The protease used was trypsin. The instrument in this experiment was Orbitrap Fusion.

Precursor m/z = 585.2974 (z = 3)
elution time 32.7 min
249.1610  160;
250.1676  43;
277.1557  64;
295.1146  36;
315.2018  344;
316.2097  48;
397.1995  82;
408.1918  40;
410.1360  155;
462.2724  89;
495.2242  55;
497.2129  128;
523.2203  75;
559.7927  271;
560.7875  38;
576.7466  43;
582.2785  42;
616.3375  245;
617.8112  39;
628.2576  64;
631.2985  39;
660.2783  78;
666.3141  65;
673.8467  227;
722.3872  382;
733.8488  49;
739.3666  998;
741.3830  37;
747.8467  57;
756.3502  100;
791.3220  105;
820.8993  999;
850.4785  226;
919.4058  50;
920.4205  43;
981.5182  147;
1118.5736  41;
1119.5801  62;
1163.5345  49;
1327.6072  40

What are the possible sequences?
IYMDIHMKPYFPAK
How sure: 0.99

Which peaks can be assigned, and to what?
a2 (249.1610) | b2 (277.1557) | y3 (315.2018) | int HMK (397.1995) | b3 (408.1918) | int YMD (410.1360) | y4 (462.2724) | a4 (495.2242) | int MDIH (497.2129) | b4 (523.2203) | y9²⁺ (559.7927) | y10²⁺ (616.3375) | y11²⁺ (673.8467) | y6 (722.3872) | y12²⁺ (739.3666) | y13²⁺ (820.8993) | y7 (850.4785) | y8 (981.5182) | y9 (1118.5736)

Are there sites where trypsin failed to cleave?
None.

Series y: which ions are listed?
y3, y4, y6, y7, y8, y9, y10, y11, y12 and y13.

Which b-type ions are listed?
b2, b3 and b4.